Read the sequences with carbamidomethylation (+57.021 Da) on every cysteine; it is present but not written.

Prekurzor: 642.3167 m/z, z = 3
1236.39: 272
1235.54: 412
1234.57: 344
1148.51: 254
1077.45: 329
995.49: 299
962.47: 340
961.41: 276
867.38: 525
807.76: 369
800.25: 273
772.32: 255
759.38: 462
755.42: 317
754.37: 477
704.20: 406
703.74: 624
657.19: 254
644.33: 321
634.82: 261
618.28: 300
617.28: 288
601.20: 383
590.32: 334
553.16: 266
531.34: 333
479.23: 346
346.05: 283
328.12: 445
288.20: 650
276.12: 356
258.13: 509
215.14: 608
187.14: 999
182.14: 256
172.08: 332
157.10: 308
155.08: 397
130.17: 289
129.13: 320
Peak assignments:
157.10 y_1-H2O+
187.14 a_2+
215.14 b_2+
288.20 y_2+
328.12 b_3+
531.34 y_4+
618.28 y_11++
644.33 y_5+
759.38 y_6+
961.41 y_8+
1148.51 b_11-H2O+
1234.57 y_11+
ID: TIIMTMSADSDDIKDLR
ID confidence: almost certain
Could also be: none in contention
Formula: C79H137N21O30S2; Explained intensity: 35%; Backbone bonds with an ion: 8 of 16; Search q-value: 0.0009; Protein: Uncharacterized protein (Tery_3816, Q10Y14); Cleavage: one end was not made by the enzyme; Residues the ladder does not order: T1-I2, M4-M6, S7-D9, S10-D11, K14-D15, L16-R17

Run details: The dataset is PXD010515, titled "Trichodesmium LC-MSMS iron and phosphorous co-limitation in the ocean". Material from Trichodesmium erythraeum IMS101 was analysed. Conditions of this sample: strain: IMS101. Protease used: trypsin. Data acquired on Orbitrap Fusion. Fragment tolerance: 0.5 m/z.